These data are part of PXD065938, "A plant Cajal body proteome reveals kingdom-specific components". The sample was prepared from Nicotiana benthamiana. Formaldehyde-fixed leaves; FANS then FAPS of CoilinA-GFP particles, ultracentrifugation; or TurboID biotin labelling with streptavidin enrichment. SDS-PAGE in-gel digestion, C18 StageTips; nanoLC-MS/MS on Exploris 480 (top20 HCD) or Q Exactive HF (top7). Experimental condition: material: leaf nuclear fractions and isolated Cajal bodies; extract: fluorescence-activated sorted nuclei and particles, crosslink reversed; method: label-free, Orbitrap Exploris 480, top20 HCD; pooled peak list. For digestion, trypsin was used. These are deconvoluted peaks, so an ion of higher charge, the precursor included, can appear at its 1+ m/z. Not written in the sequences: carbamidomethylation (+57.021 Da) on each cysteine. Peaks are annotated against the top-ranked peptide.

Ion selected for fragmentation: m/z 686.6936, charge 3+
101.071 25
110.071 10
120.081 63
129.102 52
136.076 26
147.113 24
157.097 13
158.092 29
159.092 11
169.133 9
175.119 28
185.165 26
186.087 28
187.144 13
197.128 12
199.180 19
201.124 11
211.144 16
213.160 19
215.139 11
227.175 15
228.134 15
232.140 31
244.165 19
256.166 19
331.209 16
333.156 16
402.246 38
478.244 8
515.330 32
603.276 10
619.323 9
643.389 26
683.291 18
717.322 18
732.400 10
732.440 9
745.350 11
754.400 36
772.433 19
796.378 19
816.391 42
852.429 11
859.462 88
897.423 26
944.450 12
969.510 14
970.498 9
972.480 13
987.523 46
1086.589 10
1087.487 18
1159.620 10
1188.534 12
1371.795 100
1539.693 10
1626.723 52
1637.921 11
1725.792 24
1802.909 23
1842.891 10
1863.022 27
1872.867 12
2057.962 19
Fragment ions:
m/z 101.071: Q immonium
m/z 129.102: a2
m/z 157.097: b2
m/z 158.092: y1-NH3
m/z 175.119: y1
m/z 228.134: int AVG
m/z 232.140: y2
m/z 256.166: b3
m/z 331.209: y3
m/z 402.246: y4
m/z 515.330: y5
m/z 603.276: int PSSAM[Oxidation]L
m/z 643.389: y6
m/z 745.350: b8
m/z 772.433: y7
m/z 859.462: y8
m/z 969.510: y9-H2O
m/z 970.498: y9-NH3
m/z 972.480: b10
m/z 987.523: y9
m/z 1086.589: y10
m/z 1802.909: y17
Rank 1: VGVPSSAM[Oxidation]LNVQSEQLAVGR (prob. 0.99)
Molecular formula: C86H148N26O30S
Theoretical neutral mass: 2057.0575 Da
Cleavages seen: 13 of 19
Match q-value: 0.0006
Precursor neutral mass: 2057.059 Da